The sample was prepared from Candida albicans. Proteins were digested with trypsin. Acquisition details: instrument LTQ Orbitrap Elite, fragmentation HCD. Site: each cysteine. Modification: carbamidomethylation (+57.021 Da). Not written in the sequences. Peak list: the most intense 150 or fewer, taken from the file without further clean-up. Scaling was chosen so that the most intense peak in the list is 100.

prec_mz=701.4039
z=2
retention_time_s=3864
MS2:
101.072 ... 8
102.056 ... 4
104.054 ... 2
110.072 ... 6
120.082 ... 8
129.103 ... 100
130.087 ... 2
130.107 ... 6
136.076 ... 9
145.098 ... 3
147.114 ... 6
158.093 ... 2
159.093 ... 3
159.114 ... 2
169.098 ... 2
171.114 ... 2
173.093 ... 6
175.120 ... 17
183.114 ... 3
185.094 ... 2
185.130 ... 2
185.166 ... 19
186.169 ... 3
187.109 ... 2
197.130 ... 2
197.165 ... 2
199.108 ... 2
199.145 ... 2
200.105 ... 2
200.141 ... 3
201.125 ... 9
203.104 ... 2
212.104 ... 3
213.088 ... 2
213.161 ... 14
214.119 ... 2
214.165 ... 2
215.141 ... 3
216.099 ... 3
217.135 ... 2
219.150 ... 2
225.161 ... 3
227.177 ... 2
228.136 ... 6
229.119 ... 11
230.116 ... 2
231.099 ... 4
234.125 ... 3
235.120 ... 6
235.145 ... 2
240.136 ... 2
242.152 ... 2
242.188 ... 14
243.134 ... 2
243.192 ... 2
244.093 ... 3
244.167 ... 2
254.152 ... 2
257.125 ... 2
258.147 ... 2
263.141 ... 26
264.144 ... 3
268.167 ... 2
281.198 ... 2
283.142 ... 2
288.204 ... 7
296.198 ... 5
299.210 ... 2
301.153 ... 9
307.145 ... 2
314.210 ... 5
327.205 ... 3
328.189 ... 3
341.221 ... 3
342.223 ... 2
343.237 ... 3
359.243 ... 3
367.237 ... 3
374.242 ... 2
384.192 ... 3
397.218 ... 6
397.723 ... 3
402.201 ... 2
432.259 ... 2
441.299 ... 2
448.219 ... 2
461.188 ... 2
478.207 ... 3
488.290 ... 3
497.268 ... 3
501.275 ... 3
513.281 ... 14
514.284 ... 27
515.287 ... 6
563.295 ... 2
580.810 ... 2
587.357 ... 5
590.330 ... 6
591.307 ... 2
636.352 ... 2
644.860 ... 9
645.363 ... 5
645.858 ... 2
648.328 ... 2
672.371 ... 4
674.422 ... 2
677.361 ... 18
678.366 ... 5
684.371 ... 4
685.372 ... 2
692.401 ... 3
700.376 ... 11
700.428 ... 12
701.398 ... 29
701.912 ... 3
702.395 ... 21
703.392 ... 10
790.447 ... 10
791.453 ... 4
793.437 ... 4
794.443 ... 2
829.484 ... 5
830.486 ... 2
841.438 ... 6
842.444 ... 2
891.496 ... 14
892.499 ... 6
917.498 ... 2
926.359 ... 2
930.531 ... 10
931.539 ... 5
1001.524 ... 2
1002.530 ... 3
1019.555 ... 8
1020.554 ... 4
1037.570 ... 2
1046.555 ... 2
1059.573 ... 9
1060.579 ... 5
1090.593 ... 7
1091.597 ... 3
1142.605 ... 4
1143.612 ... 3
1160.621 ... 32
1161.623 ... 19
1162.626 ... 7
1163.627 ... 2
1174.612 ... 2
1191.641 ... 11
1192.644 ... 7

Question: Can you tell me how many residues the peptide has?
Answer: Number of residues: 12.

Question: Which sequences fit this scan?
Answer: LKTETEIVELAR
Posterior probability: 0.99

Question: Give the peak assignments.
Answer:
175.120,y1
359.243,y3
488.290,y4
587.357,y5
829.484,y7
930.531,y8
1059.573,y9
1160.621,y10
580.810,y10++
644.860,y11++
242.188,b2
343.237,b3
158.093,y1-NH3
1142.605,y10-H2O
636.352,y11-NH3++
225.161,b2-NH3
513.281,b9-H2O++
692.401,precursor-H2O++
461.188,int TETE
102.056,imm E
243.192,b2 isotope
645.363,y11++ isotope
830.486,y7 isotope
931.539,y8 isotope
1060.579,y9 isotope
1143.612,y10-H2O isotope
1161.623,y10 isotope
1162.626,y10 2nd isotope
1163.627,y10 3rd isotope
Probably mixed in: IVTAQTISGTGSLR, 2+, precursor 702.40. Ions: b2 213.161, y2 288.204, b3 314.210, y4 432.259, y6 590.330, y7 677.361, y8 790.447, y9 891.496, y10 1019.555, y11 1090.593, y12 1191.641